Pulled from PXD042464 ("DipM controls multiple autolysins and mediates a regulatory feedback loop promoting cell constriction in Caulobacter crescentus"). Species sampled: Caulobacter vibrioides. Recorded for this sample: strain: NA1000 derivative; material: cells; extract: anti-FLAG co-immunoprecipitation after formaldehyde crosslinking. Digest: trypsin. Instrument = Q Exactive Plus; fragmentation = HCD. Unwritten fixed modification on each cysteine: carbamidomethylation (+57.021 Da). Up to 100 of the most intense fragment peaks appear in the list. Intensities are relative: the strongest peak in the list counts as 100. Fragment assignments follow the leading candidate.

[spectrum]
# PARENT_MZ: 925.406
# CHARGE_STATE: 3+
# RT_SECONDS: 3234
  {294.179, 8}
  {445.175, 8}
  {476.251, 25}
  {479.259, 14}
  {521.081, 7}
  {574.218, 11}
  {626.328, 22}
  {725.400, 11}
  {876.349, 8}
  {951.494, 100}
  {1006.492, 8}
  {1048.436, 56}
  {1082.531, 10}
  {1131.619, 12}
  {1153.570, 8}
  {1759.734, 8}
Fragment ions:
ion	m/z
y8	951.494
b10	1048.436
y8 2+	476.251
y5	626.328
y4	479.259
int PSMEE	574.218
y6	725.400
y9	1082.531
int PSME	445.175
b8	876.349
y10	1153.570
b17-CH4SO	1759.734
y2	294.179
Sequences that fit:
  AAREEM[Oxidation]GDTAPSMEEAMPEVFGQFK	90%
Species: Caulobacter vibrioides | Neutral mass: 2773.196 Da | Order not shown by the fragments: A1-D8, T9-A10, P11-E15, P18-E19, G22-Q23, F24-K25